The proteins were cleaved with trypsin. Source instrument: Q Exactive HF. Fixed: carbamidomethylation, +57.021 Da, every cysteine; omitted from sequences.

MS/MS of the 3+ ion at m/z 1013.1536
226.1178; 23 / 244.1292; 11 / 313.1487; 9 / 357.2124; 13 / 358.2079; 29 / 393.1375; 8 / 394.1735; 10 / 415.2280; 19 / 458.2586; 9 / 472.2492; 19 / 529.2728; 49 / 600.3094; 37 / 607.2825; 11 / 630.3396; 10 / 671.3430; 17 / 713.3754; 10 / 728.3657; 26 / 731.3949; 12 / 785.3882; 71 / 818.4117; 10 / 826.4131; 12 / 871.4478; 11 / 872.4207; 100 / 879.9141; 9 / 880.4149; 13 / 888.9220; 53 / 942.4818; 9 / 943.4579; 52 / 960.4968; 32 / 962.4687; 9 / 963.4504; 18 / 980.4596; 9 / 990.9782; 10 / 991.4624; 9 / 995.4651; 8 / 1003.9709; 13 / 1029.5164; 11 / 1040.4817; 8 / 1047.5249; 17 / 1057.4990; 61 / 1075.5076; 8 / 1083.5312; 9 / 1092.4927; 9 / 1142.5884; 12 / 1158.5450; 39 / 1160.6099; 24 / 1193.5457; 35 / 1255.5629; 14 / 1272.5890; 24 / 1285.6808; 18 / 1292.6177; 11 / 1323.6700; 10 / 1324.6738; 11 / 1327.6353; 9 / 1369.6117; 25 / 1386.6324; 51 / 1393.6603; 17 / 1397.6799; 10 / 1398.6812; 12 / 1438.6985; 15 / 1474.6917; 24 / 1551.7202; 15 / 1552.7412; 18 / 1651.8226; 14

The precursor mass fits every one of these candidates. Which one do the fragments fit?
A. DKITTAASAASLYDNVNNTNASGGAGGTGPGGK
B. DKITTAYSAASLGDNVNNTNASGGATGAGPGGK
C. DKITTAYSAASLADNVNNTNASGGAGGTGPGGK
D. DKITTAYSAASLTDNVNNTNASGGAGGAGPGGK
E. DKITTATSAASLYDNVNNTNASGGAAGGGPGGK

E

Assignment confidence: 0.99
Ion assignments: y4 at 358.2079; y5 at 415.2280; y6 at 472.2492; y7 at 529.2728; y8 at 600.3094; y9 at 671.3430; y10 at 728.3657; y11 at 785.3882; y12 at 872.4207; y13 at 943.4579; y14 at 1057.4990; y15 at 1158.5450; y16 at 1272.5890; y17 at 1386.6324; y31^2+ at 1397.6799; b2 at 244.1292; b3 at 357.2124; b4 at 458.2586; b6 at 630.3396; b7 at 731.3949; b8 at 818.4117; b10 at 960.4968; b11 at 1047.5249; b12 at 1160.6099; b13 at 1323.6700; b14 at 1438.6985; b15 at 1552.7412; b16 at 1651.8226; b16^2+ at 826.4131; b19^2+ at 990.9782; y14-NH3 at 1040.4817; y16-NH3 at 1255.5629; y17-NH3 at 1369.6117; b2-H2O at 226.1178; b7-H2O at 713.3754; b9-H2O at 871.4478; b10-H2O at 942.4818; b11-H2O at 1029.5164; b12-H2O at 1142.5884; int. YDN at 393.1375; b13 isotope at 1324.6738
Likely also present: TFPQSATVTEGEAVNVSCK (2+), giving y3 at 394.1735; y5 at 607.2825; y9 at 963.4504; y10 at 1092.4927; y11 at 1193.5457; y12 at 1292.6177; y13 at 1393.6603; y15 at 1551.7202